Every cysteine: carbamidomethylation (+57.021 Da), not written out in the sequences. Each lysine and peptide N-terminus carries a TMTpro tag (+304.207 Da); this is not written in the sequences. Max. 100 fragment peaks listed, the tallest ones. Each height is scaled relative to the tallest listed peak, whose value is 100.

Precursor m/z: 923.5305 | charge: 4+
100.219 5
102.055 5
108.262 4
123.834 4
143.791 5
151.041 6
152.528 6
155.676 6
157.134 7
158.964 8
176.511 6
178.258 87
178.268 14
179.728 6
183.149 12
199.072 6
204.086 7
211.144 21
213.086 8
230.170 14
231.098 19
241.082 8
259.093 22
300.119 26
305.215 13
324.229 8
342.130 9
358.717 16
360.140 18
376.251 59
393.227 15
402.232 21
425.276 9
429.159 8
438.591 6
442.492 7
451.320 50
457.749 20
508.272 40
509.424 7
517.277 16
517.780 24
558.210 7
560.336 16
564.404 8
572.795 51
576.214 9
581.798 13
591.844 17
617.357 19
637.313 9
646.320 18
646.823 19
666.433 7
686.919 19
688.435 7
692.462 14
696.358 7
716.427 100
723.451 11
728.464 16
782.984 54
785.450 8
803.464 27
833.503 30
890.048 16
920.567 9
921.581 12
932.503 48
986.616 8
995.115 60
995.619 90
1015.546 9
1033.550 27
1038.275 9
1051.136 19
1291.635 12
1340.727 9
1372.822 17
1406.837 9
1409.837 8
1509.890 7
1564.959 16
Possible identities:
- APSGVSETEEVALQPLLTPKDEVQLK: confident
PTMs: only the fixed ones; Chemical formula: C146[13C]21H279N33[15N]6O52; Monoisotopic mass: 3690.0913 Da; Explained intensity: 49%; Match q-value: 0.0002; Species: Mus musculus; Residues the ladder does not order: P2-S3, V11-Q14, P15-L16, P19-D21, E22-V23
Fragment matches:
451.320,y1
564.404,y2
692.462,y3
920.567,y5
1564.959,y8
782.984,y8 2+
833.503,y9 2+
890.048,y10 2+
995.115,y12 2+
376.251,b1
560.336,b3
617.357,b4
716.427,b5
803.464,b6
932.503,b7
1033.550,b8
1291.635,b10
785.450,b6-H2O
1015.546,b8-H2O
688.435,a5
324.229,int(PLL)
342.130,int(ETE-H2O)
360.140,int(ETE)
425.276,int(PLLT)
102.055,immonium E
305.215,whole tag
995.619,y12 2+ isotope

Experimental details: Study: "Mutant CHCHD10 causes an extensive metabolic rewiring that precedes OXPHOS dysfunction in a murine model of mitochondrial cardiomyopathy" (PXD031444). The sample originates from Mus musculus. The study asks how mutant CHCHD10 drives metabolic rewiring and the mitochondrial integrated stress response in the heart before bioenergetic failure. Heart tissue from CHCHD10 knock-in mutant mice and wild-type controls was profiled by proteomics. Conditions of this sample: material: heart. Proteins were proteolysed with trypsin. Instrument: Orbitrap Fusion Lumos; fragmentation: HCD.